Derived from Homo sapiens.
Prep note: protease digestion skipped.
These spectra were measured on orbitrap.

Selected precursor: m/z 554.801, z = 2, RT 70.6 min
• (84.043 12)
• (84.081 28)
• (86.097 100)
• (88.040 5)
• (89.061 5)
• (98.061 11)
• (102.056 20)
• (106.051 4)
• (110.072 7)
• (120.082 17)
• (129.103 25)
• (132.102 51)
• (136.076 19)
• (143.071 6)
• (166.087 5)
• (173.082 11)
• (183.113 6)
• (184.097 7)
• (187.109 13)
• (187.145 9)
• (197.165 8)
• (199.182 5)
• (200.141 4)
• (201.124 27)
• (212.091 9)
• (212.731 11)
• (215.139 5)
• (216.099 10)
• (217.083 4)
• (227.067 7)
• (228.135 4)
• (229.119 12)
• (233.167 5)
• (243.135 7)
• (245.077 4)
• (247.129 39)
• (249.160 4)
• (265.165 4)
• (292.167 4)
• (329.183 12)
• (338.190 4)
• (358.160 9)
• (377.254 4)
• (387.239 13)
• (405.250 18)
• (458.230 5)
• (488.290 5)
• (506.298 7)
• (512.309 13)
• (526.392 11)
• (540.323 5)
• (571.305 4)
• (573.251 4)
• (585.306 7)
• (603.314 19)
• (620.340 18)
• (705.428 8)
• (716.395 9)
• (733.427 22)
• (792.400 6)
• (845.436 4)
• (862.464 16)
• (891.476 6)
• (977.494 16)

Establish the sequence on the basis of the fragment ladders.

Neutral mass 1107.587 Da (precursor m/z 554.801, 2+).

b fragments, read from the N-terminus, starting with one proton (1.007):
b2 292.167: +291.160 = possibly K + Y
b3 405.250: +113.083 = L/I
b4 506.298: +101.048 = T
b5 620.340: +114.042 = N
b6 733.427: +113.087 = L/I
b7 862.464: +129.037 = E
b8 977.494: +115.030 = D
Interval from the last b ion to the full peptide (MH+ less H2O): 113.09 = L/I

Sequence with mass gaps: <291.160>LTNLEDL. I and L are not distinguished.

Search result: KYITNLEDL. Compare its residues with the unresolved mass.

291.160: KY, 291.158 by calculation
Total: 1107.581 Da calculated, 1107.587 Da from the precursor.

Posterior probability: 99%
Interpreted peaks: 84.043 (Imm-E-H2O) | 84.081 (Imm-K-NH3) | 86.097 (Imm-L/I) | 88.040 (Imm-D) | 102.056 (Imm-E) | 132.102 (y1) | 136.076 (Imm-Y) | 187.145 (internal IT-CO) | 200.141 (internal NL-CO) | 215.139 (internal IT) | 216.099 (internal TN) | 217.083 (internal ED-CO) | 227.067 (internal ED-H2O) | 228.135 (internal NL) | 229.119 (y2-H2O) | 243.135 (internal LE) | 245.077 (internal ED) | 247.129 (y2) | 292.167 (b2) | 329.183 (internal ITN) | 358.160 (y3-H2O) | 377.254 (a3) | 387.239 (b3-H2O) | 405.250 (b3) | 488.290 (b4-H2O) | 506.298 (b4) | 603.314 (b5-NH3) | 620.340 (b5) | 705.428 (a6) | 716.395 (b6-NH3) | 733.427 (b6) | 845.436 (b7-NH3) | 862.464 (b7) | 977.494 (b8)